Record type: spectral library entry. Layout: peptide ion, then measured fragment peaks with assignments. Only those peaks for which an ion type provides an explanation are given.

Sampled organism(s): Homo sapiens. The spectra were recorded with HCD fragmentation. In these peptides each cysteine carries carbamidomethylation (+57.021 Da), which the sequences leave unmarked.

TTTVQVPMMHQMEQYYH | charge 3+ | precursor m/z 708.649
(110.072,60) <imm H>
(136.076,21) <imm Y>
(156.077,100) <y1>
(173.128,47) <int. TV-CO>
(175.108,33) <a2>
(183.113,24) <int. TV-H2O>
(185.092,51) <b2-H2O>
(200.139,22) <int. VQ-CO>
(201.123,20) <int. TV>
(203.103,28) <b2>
(228.134,32) <int. VQ>
(229.100,14) <int. PM>
(286.140,58) <b3-H2O>
(301.128,12) <y2-H2O>
(311.171,16) <int. TVQ-H2O>
(319.140,34) <y2>
(329.182,28) <int. TVQ>
(385.208,17) <b4-H2O>
(482.204,15) <y3>
(625.254,16) <int. PMMHQ>
(739.299,14) <y5>
(747.801,37) <y11++>
(748.301,37) <y11++ 13C>
(852.853,12) <y13-NH3++>
(870.343,18) <y6>
(980.390,14) <y7-H2O>
(981.381,20) <y7-NH3>
(1135.460,14) <y8>
(1494.598,18) <y11>
(1495.600,19) <y11 13C>
Confidence: confident, 99%

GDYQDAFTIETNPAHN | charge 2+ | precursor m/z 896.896
(110.072,47) <imm H>
(120.082,20) <imm F>
(136.077,100) <imm Y>
(244.094,21) <int. QD>
(252.110,7) <y2-H2O>
(270.121,62) <y2>
(283.144,7) <int. NPA>
(292.131,35) <int. YQ>
(306.158,12) <int. PAH>
(336.122,8) <b3>
(341.159,8) <y3>
(407.160,26) <int. DYQ>
(420.204,11) <y4-H2O>
(438.213,97) <y4>
(552.256,10) <y5>
(561.203,10) <b5-H2O>
(653.307,26) <y6>
(764.336,30) <y7-H2O>
(782.345,38) <y7>
(979.452,8) <y9-NH3>
(996.476,53) <y9>
(1143.553,32) <y10>
(1329.612,10) <y12>
Confidence: confident, 99%

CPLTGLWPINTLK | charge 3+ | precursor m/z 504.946
(129.102,4) <y1-H2O>
(130.086,4) <y1-NH3>
(133.042,3) <a1>
(147.112,6) <y1>
(159.091,100) <imm W>
(183.149,13) <int. PL-CO>
(211.144,8) <int. PL>
(216.097,3) <int. NT>
(260.196,3) <y2>
(272.158,2) <int. LTG>
(294.179,4) <int. PLT-H2O>
(311.170,3) <int. INT-H2O>
(312.191,4) <int. PLT>
(325.186,8) <int. PIN>
(329.179,3) <int. INT>
(343.214,17) <y6++>
(361.244,3) <y3>
(369.211,3) <int. PLTG>
(371.173,6) <b3>
(426.233,8) <int. PINT>
(475.286,11) <y4>
(482.296,2) <int. PLTGL>
(511.232,3) <b5-H2O>
(521.308,3) <y9++>
(529.243,7) <b5>
(539.319,2) <int. PINTL>
(588.368,8) <y5>
(614.331,11) <a6>
(624.313,4) <b6-H2O>
(642.324,9) <b6>
(685.422,36) <y6>
Confidence: confident, 99%

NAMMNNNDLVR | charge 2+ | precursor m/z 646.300
(158.093,45) <a2>
(175.091,3) <int. AM-CO>
(175.119,18) <y1>
(186.088,47) <b2>
(203.086,3) <int. AM>
(235.094,9) <int. MM-CO>
(263.089,4) <int. MM>
(274.188,7) <y2>
(289.133,7) <a3>
(299.117,3) <b3-H2O>
(300.101,7) <b3-NH3>
(317.128,45) <b3>
(387.272,15) <y3>
(488.238,4) <y8++>
(502.298,7) <y4>
(553.758,4) <y9++>
(616.342,13) <y5>
(713.357,4) <y6-NH3>
(730.385,24) <y6>
(827.402,15) <y7-NH3>
(844.428,83) <y7>
(958.442,12) <y8-NH3>
(975.468,100) <y8>
(1089.480,5) <y9-NH3>
(1106.509,53) <y9>
Confidence: confident, 99%